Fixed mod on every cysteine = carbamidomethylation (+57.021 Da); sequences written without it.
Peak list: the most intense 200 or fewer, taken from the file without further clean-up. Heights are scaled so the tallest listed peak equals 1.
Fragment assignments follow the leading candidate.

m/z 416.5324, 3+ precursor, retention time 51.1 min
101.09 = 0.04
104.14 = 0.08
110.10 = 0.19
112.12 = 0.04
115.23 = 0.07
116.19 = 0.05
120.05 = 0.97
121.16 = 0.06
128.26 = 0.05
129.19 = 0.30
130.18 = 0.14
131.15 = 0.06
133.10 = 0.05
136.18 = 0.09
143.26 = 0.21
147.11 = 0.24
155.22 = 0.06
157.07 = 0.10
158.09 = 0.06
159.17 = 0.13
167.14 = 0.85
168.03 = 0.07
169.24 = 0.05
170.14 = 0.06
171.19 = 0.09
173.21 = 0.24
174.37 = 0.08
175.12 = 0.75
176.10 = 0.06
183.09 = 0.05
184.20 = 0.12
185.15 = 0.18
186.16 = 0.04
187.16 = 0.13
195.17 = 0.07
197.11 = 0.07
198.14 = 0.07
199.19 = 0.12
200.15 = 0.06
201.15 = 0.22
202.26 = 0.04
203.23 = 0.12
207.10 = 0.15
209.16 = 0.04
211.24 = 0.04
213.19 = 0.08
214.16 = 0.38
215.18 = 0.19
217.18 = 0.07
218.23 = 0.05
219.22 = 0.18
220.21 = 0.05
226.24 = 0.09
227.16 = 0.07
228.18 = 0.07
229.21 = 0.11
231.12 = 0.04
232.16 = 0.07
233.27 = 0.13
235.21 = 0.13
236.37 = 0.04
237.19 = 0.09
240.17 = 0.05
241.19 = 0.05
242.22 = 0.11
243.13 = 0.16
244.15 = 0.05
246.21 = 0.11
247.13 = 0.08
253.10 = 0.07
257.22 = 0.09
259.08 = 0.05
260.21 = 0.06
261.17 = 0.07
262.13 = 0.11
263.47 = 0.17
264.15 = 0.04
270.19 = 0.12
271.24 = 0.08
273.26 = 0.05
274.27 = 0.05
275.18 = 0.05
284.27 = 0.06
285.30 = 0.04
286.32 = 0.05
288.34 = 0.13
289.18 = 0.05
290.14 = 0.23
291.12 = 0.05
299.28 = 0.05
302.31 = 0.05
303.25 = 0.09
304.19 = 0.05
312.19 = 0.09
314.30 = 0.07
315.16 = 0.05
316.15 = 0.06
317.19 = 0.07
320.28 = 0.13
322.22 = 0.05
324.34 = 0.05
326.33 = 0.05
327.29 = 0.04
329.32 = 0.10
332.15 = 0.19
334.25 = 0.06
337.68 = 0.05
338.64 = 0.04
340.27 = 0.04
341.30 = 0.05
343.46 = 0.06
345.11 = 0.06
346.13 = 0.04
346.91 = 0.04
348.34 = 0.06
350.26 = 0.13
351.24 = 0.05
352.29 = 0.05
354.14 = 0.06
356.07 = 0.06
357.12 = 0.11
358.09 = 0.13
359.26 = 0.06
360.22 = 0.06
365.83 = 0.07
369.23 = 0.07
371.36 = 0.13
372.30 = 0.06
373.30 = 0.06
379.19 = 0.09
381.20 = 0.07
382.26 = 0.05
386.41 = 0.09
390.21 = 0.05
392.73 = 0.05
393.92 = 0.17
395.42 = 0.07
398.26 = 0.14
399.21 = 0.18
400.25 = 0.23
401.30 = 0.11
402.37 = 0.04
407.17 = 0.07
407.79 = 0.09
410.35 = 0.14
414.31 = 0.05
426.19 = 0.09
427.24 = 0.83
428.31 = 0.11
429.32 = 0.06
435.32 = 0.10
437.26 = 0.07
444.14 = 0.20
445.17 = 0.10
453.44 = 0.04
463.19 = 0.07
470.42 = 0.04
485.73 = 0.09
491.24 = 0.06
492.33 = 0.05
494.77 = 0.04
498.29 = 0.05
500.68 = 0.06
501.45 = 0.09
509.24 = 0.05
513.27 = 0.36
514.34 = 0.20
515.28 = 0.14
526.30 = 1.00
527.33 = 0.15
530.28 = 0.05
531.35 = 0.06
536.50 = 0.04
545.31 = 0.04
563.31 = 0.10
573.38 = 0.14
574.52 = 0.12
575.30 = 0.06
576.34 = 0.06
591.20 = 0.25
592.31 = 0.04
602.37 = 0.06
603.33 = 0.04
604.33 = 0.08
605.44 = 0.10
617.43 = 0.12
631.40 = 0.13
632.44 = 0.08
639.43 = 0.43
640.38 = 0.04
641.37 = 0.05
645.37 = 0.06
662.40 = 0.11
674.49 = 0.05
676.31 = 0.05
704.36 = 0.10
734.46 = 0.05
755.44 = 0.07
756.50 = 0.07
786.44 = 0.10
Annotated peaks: 175.12 = y1 +R; 290.14 = y2 +D; 427.24 = y3 +H; 526.30 = y4 +V; 639.43 = y5 +I; 320.28 = y5 2+; 786.44 = y6 +F; 393.92 = y6 2+; 260.21 = b2 +QM; 243.13 = b2-NH3; 357.12 = b3-H2O; 358.09 = b3-NH3; 444.14 = b4-H2O; 214.16 = y5 3+ or y3 2+; 110.10 = immonium H; 120.05 = immonium F; 428.31 = y3 isotope; 527.33 = y4 isotope; 640.38 = y5 isotope
Shortlist:
#1 QMDSFIVHDR - 99%
Mods: none
Molecular formula: C53H82N16O17S
Monoisotopic mass: 1246.5765 Da
Error: -0.9 ppm
Matched intensity: 28%
Precursor neutral mass: 1246.575 Da

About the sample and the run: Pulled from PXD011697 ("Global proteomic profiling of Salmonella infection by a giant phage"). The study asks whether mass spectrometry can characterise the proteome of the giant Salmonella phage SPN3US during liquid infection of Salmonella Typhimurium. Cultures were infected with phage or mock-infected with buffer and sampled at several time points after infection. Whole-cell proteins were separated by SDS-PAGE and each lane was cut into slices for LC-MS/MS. Sample details: organism: Salmonella enterica serovar Typhimurium; material: cells; medium: M9CA medium with glucose. Enzyme used for proteolysis: trypsin. The mass spectrometer was Orbitrap Fusion Lumos. Low-resolution MS/MS; allow 0.5 m/z on fragment masses.